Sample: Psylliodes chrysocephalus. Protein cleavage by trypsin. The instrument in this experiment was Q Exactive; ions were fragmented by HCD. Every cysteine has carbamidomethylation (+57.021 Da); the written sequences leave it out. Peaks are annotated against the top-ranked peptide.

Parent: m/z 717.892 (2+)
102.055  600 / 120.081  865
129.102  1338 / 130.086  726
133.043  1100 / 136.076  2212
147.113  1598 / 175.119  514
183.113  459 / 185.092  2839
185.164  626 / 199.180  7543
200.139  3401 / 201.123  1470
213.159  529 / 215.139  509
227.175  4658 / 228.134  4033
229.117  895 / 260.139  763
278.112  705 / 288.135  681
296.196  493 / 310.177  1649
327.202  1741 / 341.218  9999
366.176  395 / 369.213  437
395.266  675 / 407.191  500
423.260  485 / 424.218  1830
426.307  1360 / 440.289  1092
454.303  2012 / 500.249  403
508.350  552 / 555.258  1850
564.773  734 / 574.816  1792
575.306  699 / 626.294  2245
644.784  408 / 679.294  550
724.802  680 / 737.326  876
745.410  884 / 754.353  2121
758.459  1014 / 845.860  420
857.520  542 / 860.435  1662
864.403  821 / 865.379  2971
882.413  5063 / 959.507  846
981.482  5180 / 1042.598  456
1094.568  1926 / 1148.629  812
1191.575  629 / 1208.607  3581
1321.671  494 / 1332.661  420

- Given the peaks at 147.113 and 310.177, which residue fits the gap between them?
  Spacing 163.064 -> tyrosine (Y), residue mass 163.063.

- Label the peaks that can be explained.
  y1-H2O	129.102
y1-NH3	130.086
immonium Y	136.076
y1	147.113
internal LV-CO	185.164
a2	199.180
internal LN-CO	200.139
internal LV	213.159
b2	227.175
internal LN	228.134
internal NY	278.112
y2	310.177
internal NLV	327.202
b3	341.218
y3-NH3	407.191
y3	424.218
a4	426.307
internal LNLV	440.289
b4	454.303
y4	555.258
y5	626.294
y6-NH3	737.326
y6	754.353
y7-NH3	865.379
y7	882.413
y8	981.482
y9	1094.568
y10-NH3	1191.575
y10	1208.607

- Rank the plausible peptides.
  * ILNLVQQAMNYK: very strong

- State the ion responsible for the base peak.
  m/z 341.218: b3, the first 3 residues (ILN), charge 1+.

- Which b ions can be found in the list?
  b2, b3 and b4.